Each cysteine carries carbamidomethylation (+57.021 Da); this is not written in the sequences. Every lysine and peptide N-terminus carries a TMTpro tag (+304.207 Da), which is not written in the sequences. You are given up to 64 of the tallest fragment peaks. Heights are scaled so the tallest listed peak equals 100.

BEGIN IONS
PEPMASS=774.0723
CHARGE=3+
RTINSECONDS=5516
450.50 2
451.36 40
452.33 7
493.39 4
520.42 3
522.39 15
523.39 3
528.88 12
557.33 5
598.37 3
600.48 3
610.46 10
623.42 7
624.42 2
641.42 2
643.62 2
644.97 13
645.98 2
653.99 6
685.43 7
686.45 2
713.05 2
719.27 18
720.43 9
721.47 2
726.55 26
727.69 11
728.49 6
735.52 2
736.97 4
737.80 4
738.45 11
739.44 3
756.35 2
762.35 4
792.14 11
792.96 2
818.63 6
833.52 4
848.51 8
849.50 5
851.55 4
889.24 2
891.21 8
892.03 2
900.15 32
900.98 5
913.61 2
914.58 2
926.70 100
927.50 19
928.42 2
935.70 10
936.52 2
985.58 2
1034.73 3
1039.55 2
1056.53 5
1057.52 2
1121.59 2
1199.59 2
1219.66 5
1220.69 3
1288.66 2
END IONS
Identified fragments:
451.36: y1 +K
522.39: y2 +A
623.42: y3 +T
738.45: y4 +D
851.55: y5 +L
985.58: b6
1056.53: b7 +A
528.88: b7²⁺
1219.66: b8 +Y
610.46: b8²⁺
653.99: b9²⁺ +S
735.52: b10²⁺ +Y
792.14: b11²⁺ +L
900.15: b13²⁺ +DT
833.52: y5-H2O
644.97: b9-H2O²⁺
726.55: b10-H2O²⁺
926.70: b14-H2O²⁺
935.70: b14²⁺ or y14-NH3²⁺
452.33: y1+i
523.39: y2+i
624.42: y3+i
1057.52: b7+i
1220.69: b8+i
ID: EFDFAAAYSYLDTAK
Certainty: high
Also possible: nothing close
Calculated mass: 2319.1920 Da
Cleavages seen: 9 of 14
Organism: Homo sapiens

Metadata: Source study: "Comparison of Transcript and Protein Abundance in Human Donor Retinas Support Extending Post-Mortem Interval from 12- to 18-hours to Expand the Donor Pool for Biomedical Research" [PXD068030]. organism=Homo sapiens. Experimental condition: material: retina (macular punch inferior to fovea); mixed in multiplex: post-mortem interval 12 h and 18 h, 7 donors; fraction: high pH fraction 30% acetonitrile. Digestion was done with trypsin. Note that the data were acquired on Orbitrap Eclipse with CID fragmentation. The fragment scans are low resolution (about ±0.5 m/z).